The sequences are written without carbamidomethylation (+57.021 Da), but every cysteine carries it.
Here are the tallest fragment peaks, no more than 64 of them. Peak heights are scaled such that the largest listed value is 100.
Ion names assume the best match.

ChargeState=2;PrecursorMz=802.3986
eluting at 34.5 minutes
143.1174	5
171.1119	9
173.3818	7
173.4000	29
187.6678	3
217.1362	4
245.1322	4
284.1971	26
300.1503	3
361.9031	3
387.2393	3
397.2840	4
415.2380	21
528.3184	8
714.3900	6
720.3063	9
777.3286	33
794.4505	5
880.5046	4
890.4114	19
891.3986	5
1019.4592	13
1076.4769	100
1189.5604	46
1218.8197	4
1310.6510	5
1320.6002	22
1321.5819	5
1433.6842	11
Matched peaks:
720.3063: y6
777.3286: y7 +G
890.4114: y8 +I
1019.4592: y9 +E
1076.4769: y10 +G
1189.5604: y11 +I
1320.6002: y12 +M
1433.6842: y13 +L
171.1119: b2 +AV
284.1971: b3 +L
415.2380: b4 +M
528.3184: b5 +I
714.3900: b7 +GE
143.1174: a2
217.1362: internal LM-CO
245.1322: internal LM
Peptide matches:
* AVLMIGEIGGEEEEK [secure, 99%]
Modifications: none
Chemical formula: C68H114N16O26S
Calculated monoisotopic mass: 1602.7811 Da
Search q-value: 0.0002
Protein: Succinate--CoA ligase [ADP-forming] subunit alpha (sucD, A0A0D8FSZ0)
Residues: 206-220

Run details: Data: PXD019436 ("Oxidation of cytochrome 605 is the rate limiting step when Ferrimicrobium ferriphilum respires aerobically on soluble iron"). Organism(s): Ferrimicrobium acidiphilum DSM 19497. Conditions of this sample: run type: fraction series; strain: DSM 19497; material: cells; fraction: basic reverse phase fraction 07. Protease: trypsin. Instrument: Orbitrap Fusion; fragmentation: HCD.